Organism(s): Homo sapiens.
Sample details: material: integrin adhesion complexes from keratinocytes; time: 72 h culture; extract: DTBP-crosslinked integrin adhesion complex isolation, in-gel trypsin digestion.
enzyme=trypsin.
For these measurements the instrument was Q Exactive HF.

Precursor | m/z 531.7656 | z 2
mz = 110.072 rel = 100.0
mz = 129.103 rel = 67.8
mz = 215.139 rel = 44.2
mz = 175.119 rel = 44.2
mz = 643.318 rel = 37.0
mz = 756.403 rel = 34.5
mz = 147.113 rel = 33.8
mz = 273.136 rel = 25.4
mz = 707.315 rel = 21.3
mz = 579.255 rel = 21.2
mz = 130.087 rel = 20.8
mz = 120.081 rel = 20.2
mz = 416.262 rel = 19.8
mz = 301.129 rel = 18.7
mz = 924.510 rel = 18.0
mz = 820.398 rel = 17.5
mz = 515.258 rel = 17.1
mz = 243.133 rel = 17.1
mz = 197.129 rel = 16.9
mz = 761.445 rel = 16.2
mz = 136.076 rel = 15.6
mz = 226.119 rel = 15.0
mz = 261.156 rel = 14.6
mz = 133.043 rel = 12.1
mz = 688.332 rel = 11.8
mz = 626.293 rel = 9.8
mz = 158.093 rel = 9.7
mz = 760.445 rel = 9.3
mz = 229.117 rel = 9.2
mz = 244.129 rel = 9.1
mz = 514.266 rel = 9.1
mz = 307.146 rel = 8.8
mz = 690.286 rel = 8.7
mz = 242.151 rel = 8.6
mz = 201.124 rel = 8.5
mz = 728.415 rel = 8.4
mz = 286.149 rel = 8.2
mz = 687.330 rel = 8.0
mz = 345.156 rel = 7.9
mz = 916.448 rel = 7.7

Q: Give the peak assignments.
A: 175.119 -> y1 +R, 579.255 -> y4 +QM(+15.99)E, 707.315 -> y5 +Q, 820.398 -> y6 +L, 243.133 -> b2 +EL, 158.093 -> y1-NH3, 286.149 -> y2-H2O, 515.258 -> y4-CH4SO, 643.318 -> y5-CH4SO, 690.286 -> y5-NH3, 345.156 -> y5-H2O 2+, 756.403 -> y6-CH4SO, 916.448 -> y7-NH3, 215.139 -> a2

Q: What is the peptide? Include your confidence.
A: {"ELLQQM(+15.99)ER": "secure, 99%"}